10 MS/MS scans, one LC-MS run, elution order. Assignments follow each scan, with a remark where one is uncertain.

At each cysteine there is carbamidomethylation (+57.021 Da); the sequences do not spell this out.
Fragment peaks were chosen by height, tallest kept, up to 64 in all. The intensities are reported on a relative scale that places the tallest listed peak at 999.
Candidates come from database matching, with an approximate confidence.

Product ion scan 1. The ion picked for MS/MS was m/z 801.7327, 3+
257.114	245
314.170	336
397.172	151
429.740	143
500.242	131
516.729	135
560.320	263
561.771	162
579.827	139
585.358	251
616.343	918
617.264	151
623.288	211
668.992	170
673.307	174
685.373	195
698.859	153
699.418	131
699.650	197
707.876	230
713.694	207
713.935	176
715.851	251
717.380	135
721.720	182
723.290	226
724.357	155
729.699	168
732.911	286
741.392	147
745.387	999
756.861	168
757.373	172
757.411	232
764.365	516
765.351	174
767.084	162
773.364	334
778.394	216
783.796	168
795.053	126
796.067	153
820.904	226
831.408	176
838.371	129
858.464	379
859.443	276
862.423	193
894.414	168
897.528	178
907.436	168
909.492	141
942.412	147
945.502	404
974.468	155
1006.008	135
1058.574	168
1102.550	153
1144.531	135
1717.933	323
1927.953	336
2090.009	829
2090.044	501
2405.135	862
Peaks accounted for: {"314.170": "b3", "429.740": "y8++", "616.343": "y6", "673.307": "b12++", "745.387": "y7", "764.365": "b14-H2O++", "773.364": "b14++", "778.394": "y15++", "796.067": "p-NH3+++", "820.904": "b15-H2O++", "858.464": "y8", "894.414": "b16++", "907.436": "y17++", "945.502": "y9", "1058.574": "y10", "2090.009": "y19"}
Call: EAIYLEEGHMATISLEGGVDIR
Chance of being right: 0.90
PTMs: none; Precursor error: -1.0 ppm; Cleavages seen: 8 of 21; Protein: Glutamine--fructose-6-phosphate aminotransferase [isomerizing] (glmS, A0A3M7L8C3); Precursor neutral mass: 2402.176 Da; Order not shown by the fragments: E1-I3, Y4-L5, G8-T12, G17-R22

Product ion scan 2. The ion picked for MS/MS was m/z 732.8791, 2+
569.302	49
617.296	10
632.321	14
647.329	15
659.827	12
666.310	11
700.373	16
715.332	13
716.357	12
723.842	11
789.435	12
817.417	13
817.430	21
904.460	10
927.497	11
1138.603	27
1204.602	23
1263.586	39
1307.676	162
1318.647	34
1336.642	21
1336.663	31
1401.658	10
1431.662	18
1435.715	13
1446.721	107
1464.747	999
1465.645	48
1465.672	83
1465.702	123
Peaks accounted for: {"659.827": "b12++", "789.435": "a7", "817.430": "b7", "904.460": "b8", "1204.602": "b11", "1318.647": "b12", "1464.747": "p"}
Call: TSMREIVSGKDNK
Chance of being right: 0.90
PTMs: none; Precursor error: +2.3 ppm; Cleavages seen: 4 of 12; Precursor neutral mass: 1463.744 Da; Order not shown by the fragments: T1-V7, G9-D11

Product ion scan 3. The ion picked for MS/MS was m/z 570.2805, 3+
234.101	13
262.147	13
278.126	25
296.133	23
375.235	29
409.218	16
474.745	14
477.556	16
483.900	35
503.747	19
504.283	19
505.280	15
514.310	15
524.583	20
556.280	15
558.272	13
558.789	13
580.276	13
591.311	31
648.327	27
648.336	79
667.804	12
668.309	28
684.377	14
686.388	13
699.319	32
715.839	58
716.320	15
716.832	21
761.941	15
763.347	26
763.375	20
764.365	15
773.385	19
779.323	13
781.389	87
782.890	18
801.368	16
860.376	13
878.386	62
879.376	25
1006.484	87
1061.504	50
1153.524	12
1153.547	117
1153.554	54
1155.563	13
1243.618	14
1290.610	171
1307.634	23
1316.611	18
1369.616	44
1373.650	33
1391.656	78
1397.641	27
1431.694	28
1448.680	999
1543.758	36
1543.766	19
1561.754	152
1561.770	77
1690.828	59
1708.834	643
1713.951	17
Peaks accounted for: {"262.147": "y2", "278.126": "internal GTH-H2O", "296.133": "internal GTH", "375.235": "y3", "409.218": "internal IGTH", "503.747": "y9++", "504.283": "y4", "556.280": "b5", "591.311": "y5", "648.327": "y6", "667.804": "b12++", "715.839": "b13-NH3++", "716.320": "y13-NH3++", "763.347": "y7", "781.389": "y14++", "860.376": "y8-H2O", "878.386": "y8", "1006.484": "y9", "1061.504": "b9", "1153.547": "y10", "1290.610": "y11", "1316.611": "b12-H2O", "1373.650": "y12-H2O", "1391.656": "y12", "1448.680": "y13", "1543.758": "y14-H2O", "1561.754": "y14", "1708.834": "p"}
Call: FIGTHFKDDGSEISR
Chance of being right: 0.99
PTMs: none; Precursor error: -1.2 ppm; Cleavages seen: 13 of 14; Protein: Chaperone protein DnaK (dnaK, A0A3M7LBM4); Precursor neutral mass: 1707.820 Da; Order not shown by the fragments: S14-R15

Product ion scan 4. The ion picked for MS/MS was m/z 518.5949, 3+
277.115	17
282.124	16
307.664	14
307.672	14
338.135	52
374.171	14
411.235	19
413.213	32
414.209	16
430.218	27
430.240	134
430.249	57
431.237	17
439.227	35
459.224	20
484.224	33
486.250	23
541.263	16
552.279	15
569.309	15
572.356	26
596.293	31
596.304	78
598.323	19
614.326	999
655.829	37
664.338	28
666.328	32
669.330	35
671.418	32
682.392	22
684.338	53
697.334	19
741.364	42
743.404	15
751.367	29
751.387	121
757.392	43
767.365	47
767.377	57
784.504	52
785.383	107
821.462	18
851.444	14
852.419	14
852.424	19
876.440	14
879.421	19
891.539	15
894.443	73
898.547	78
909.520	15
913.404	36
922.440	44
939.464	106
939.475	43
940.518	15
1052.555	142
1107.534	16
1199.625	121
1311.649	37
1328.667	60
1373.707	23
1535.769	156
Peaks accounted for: {"307.664": "y6++", "338.135": "b3-NH3", "374.171": "internal PEF", "413.213": "y4-NH3", "430.240": "y4", "439.227": "internal LSTH", "484.224": "b4-H2O", "596.304": "y6-H2O", "614.326": "y6", "655.829": "y12-H2O++", "684.338": "b6-H2O", "751.387": "y7", "785.383": "b7-H2O", "852.424": "y8", "922.440": "b8-H2O", "939.464": "y9", "1052.555": "y10", "1199.625": "y11", "1311.649": "y12-NH3", "1328.667": "y12"}
Call: QPEFLSTHPSPGTR
Chance of being right: 0.99
PTMs: none; Precursor error: -0.3 ppm; Cleavages seen: 8 of 13; Precursor neutral mass: 1552.763 Da; Order not shown by the fragments: Q1-P2, P9-S10, P11-R14

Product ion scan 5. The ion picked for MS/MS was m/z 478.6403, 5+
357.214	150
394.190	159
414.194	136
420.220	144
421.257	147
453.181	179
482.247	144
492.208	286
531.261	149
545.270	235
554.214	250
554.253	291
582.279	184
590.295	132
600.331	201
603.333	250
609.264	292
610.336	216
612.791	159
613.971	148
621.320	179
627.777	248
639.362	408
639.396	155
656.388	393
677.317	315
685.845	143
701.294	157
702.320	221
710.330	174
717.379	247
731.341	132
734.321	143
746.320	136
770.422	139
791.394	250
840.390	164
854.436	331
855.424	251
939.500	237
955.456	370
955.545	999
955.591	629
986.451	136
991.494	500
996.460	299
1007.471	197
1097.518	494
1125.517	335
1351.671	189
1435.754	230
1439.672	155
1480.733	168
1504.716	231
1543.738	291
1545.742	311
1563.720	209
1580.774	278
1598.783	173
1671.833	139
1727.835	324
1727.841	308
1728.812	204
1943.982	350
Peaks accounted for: {"357.214": "y3-H2O", "603.333": "y5", "621.320": "y10++", "685.845": "y11++", "717.379": "y6", "791.394": "b7", "854.436": "y7", "855.424": "y14-H2O++", "991.494": "y8", "1580.774": "y13-H2O", "1598.783": "y13", "1727.835": "y14"}
Call: ELGFSKEEVEHLHHNEVEVK
Chance of being right: 0.90
PTMs: none; Precursor error: -2.5 ppm; Cleavages seen: 8 of 19; Protein: Trigger factor (D1631_06480, A0A3M7LB21); Precursor neutral mass: 2388.165 Da; Order not shown by the fragments: E1-K6, E8-V9, H11-L12, E16-K20

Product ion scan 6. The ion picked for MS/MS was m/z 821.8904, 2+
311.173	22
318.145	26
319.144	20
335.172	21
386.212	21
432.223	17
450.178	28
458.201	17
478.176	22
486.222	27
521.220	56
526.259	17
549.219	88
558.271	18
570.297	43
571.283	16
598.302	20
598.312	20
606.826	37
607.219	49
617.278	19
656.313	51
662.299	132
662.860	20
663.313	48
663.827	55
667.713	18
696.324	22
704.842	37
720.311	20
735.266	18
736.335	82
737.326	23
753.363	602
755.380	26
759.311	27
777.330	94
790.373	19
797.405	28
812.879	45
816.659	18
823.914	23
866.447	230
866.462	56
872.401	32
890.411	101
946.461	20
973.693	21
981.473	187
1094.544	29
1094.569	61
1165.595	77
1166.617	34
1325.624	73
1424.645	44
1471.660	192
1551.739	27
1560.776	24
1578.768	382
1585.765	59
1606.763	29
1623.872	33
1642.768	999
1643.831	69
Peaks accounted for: {"318.145": "b3", "432.223": "y3", "478.176": "b4", "521.220": "a5", "549.219": "b5", "598.302": "b6-CH4SO", "656.313": "y5", "662.299": "b6", "663.313": "y11++", "736.335": "y6-NH3", "753.363": "y6", "759.311": "b7-H2O", "777.330": "b7", "812.879": "p-H2O++", "866.447": "y7", "872.401": "b8-H2O", "890.411": "b8", "981.473": "y8", "1094.569": "y9", "1165.595": "y10", "1325.624": "y11", "1585.765": "y13", "1642.768": "p"}
Call: GLM[Oxidation]CAIDLPSHEQR
Chance of being right: 0.99
PTMs: oxidation on M3; Precursor error: +3.6 ppm; Cleavages seen: 9 of 13; Protein: L-lysine-epsilon aminotransferase (D1632_10560, A0A3M7LD68); Precursor neutral mass: 1641.766 Da; Order not shown by the fragments: L2-M3, S10-H11, E12-R14

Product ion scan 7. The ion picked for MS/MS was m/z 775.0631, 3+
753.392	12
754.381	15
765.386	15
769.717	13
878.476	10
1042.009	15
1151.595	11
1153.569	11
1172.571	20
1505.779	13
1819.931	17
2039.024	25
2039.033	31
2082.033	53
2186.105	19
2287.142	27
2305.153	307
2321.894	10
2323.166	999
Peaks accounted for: {"1151.595": "y10", "1172.571": "b10", "2039.033": "y18", "2186.105": "y19", "2323.166": "p"}
Call: HFTDDRISSLPTTLDINSYK
Chance of being right: 0.60
Competing matches: something else (0.40)
Precursor neutral mass: 2322.167 Da

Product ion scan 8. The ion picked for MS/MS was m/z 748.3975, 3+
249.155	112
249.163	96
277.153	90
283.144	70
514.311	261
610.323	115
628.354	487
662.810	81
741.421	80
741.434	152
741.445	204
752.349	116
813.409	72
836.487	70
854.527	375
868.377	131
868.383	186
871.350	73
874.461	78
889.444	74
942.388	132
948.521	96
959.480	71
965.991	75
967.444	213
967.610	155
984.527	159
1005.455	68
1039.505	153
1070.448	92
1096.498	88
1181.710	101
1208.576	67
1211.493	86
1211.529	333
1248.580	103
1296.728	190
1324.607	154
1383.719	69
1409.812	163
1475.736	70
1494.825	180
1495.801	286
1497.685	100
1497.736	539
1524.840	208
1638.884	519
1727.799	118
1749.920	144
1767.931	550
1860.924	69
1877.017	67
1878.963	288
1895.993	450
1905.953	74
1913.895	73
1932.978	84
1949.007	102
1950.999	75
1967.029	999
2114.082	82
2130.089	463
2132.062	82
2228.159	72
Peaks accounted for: {"249.163": "a2", "277.153": "b2", "514.311": "y4", "628.354": "y5", "741.434": "y6", "854.527": "y7", "967.610": "y8", "1181.710": "y10", "1296.728": "y11", "1409.812": "y12", "1524.840": "y13", "1638.884": "y14", "1749.920": "y15-H2O", "1767.931": "y15", "1878.963": "y16-NH3", "1895.993": "y16", "1949.007": "y17-H2O", "1967.029": "y17", "2130.089": "y18"}
Call: IYAQENDLDDVILLNPNKR
Chance of being right: 0.99
PTMs: none; Precursor error: +5.0 ppm; Cleavages seen: 14 of 18; Precursor neutral mass: 2242.171 Da; Order not shown by the fragments: D10-V11, P16-R19

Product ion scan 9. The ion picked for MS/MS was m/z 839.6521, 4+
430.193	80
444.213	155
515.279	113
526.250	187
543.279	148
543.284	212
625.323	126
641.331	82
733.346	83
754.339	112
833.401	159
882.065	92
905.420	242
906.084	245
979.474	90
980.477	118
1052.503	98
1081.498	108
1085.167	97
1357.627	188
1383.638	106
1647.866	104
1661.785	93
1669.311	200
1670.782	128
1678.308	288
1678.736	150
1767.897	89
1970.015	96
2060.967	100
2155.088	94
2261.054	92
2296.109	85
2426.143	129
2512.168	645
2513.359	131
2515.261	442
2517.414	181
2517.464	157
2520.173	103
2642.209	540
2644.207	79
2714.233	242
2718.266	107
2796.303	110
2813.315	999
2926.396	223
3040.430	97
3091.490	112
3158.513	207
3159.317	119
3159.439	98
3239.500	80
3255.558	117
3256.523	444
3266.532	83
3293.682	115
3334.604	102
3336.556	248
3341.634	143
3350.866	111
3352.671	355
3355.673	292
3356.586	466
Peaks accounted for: {"430.193": "b4", "526.250": "b5-NH3", "543.279": "b5", "625.323": "b6-NH3", "905.420": "y23+++", "980.477": "y8", "1052.503": "y27+++", "1357.627": "y23++", "1647.866": "y14-CH4SO", "2296.109": "y19", "2512.168": "y21", "2714.233": "y23", "2796.303": "y24-NH3", "2813.315": "y24", "2926.396": "y25", "3040.430": "y26", "3091.490": "y27-CH4SO", "3239.500": "y28-NH3", "3256.523": "y28"}
Call: VTDNLVAMSEEFNHGIKDFDLNDDTM[Oxidation]LKK
Chance of being right: 0.85
Competing matches: something else (0.15)
PTMs: oxidation on M26; Precursor error: +1.3 ppm; Cleavages seen: 9 of 28; Protein: DUF47 domain-containing protein (D1631_14760, A0A3M7LBC6); Precursor neutral mass: 3354.579 Da; Order not shown by the fragments: A7-M8, S9-E10, E11-L21, N22-K29

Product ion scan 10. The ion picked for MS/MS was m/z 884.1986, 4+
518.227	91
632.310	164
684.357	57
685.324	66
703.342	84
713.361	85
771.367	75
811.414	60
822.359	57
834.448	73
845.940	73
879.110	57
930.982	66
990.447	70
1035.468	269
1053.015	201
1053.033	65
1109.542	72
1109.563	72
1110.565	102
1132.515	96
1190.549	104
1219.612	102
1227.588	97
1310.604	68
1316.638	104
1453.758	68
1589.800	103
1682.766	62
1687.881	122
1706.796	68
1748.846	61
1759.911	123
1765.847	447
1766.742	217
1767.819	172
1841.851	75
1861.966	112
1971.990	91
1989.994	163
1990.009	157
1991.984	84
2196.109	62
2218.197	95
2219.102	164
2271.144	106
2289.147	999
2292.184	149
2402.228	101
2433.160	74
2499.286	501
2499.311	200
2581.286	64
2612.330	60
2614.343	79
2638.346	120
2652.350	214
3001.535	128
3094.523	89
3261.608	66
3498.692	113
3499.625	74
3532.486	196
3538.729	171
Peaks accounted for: {"632.310": "b6", "703.342": "b7", "930.982": "y16++", "1035.468": "b10", "1053.015": "y18++", "1109.563": "y19++", "1132.515": "b11", "1227.588": "b12-H2O", "1316.638": "b13", "1589.800": "y13", "1759.911": "y15", "1971.990": "y17-H2O", "1989.994": "y17", "2271.144": "y20-H2O", "2289.147": "y20", "2402.228": "y21", "2499.286": "y22", "3001.535": "y27"}
Call: SVSMQVAAM[Oxidation]NPIALDETAVSQETIDKELEIER
Chance of being right: 0.90
PTMs: oxidation on M9; Precursor error: +10.6 ppm; Cleavages seen: 12 of 31; Protein: Elongation factor Ts (tsf, A0A3M7L7Q4); Precursor neutral mass: 3532.765 Da; Order not shown by the fragments: S1-Q5, A8-N10, A18-V19, S20-R32

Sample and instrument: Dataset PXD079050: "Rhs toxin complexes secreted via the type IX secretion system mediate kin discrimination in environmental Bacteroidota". Sample source (organism): Chryseobacterium nematophagum. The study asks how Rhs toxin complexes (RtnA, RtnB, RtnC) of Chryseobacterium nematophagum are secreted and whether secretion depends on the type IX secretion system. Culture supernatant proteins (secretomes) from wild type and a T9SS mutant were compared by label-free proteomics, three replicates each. The enzyme used for digestion was trypsin. The instrument used was timsTOF HT.